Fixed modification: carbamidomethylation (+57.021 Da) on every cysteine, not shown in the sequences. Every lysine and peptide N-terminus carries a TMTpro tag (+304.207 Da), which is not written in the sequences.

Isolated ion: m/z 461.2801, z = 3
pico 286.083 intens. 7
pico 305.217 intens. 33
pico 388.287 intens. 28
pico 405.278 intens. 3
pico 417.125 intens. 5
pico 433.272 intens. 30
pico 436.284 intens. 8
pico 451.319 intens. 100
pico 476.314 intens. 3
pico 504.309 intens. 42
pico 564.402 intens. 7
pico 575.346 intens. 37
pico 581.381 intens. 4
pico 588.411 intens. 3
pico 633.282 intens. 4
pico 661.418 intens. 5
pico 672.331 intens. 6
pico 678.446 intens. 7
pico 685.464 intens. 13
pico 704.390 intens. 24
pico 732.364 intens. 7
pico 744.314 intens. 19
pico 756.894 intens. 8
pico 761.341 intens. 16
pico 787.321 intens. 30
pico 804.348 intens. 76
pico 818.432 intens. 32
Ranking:
1) QAAENIK (very high)
PTMs: only the fixed ones
Formula: C48[13C]14H106N12[15N]4O18
Theoretical neutral mass: 1380.8222 Da
Bonds covered: 6 of 6
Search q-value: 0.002
Protein match: Acyl-protein thioesterase 1 (LYPLA1, O75608)
Location: 91-97
Order not fixed by the main ion series: none
Fragment assignments: y_1 (451.319), b_2 (504.309), b_3 (575.346), intact tag (305.217), b_5 (818.432), b_1 (433.272), b_4 (704.390), y_2 (564.402), y_3 (678.446), y_3-NH3 (661.418), a_2 (476.314), a_1 (405.278)

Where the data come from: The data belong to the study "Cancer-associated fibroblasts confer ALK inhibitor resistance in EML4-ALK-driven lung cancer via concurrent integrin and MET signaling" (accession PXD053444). The analysed material came from Homo sapiens. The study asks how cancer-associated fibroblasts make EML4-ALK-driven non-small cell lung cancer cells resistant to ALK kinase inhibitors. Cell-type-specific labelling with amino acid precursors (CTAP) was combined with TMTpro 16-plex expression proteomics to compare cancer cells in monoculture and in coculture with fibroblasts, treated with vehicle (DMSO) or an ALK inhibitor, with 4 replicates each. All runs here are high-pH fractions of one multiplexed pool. Proteolysis: trypsin. Instrument used: Q Exactive.